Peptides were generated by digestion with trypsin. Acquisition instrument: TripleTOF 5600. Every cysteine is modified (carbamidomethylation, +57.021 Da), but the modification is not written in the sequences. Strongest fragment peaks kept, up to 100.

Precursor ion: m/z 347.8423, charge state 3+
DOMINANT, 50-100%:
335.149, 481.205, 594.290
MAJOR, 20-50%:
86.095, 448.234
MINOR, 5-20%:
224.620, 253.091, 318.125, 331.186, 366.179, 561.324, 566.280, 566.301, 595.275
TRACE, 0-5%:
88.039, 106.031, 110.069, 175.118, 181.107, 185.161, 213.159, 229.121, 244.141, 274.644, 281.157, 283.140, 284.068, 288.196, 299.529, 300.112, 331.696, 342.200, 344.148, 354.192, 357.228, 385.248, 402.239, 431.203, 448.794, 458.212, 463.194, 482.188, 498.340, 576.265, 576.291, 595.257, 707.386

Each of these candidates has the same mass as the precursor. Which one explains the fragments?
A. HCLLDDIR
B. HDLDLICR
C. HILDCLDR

B

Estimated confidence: 0.99
Labelled peaks: imm(L/I) at 86.095, imm(D) at 88.039, imm(H) at 110.069, y1 at 175.118, y3++ at 224.620, DL internal at 229.121, b2 at 253.091, y4++ at 281.157, y2-NH3 at 318.125, y2 at 335.149, DLD internal at 344.148, b6++ at 354.192, b3 at 366.179, y3-NH3 at 431.203, y3 at 448.234, b4-H2O at 463.194, b4 at 481.205, y4 at 561.324, b5 at 594.290, b6 at 707.386